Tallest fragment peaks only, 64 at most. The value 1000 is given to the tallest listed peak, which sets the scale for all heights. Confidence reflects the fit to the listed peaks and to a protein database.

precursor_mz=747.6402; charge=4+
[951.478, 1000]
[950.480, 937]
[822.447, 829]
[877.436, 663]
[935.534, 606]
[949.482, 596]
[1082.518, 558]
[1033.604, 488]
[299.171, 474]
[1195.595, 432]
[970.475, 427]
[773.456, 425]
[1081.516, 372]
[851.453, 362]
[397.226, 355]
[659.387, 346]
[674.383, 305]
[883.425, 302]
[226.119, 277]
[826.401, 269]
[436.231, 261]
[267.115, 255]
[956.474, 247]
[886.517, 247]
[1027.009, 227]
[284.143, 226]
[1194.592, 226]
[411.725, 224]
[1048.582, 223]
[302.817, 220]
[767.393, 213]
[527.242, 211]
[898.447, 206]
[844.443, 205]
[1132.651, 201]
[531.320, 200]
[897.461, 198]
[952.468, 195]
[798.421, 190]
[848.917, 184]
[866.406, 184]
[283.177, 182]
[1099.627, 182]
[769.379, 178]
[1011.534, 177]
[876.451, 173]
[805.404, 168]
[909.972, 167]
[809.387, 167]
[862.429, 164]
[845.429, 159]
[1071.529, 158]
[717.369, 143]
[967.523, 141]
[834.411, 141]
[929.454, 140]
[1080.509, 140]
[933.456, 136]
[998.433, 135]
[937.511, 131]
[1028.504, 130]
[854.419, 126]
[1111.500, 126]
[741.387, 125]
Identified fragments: 822.45: y6; 877.44: b16++; 935.53: y7; 299.17: b3; 970.48: b17++; 851.45: y21+++; 659.39: y5; 436.23: b4; 1027.01: b18++; 411.73: y6++; 767.39: b14++; 531.32: y4; 848.92: b15++
ID: AQVHPSSVNRDLQTYGWLLYQEKVR
Est. probability: 0.90
Modified residues: none
Precursor mass error: -3.2 ppm
Intensity explained: 28%
Bonds covered: 10 of 24
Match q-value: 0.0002
From protein: ATP-dependent RNA helicase DHX29 (Dhx29, Q6PGC1)
Residues: 1250-1274
Organism: Mus musculus
Precursor neutral mass: 2986.532 Da
Stretches of unproven order: A1-V3, P5-T14, E22-R25

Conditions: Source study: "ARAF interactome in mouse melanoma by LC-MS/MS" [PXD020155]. The sample analysed here came from Mus musculus. Sample details: strain: NRAS-mutated mouse melanoma cells; material: cultured melanoma cells; medium: HAM F-12 with 10% fetal bovine serum; extract: anti-ARAF immunoprecipitation, on-bead tryptic digest. The digestion used trypsin. Mass spectrometer: Q Exactive HF-X. Fragmentation method: HCD.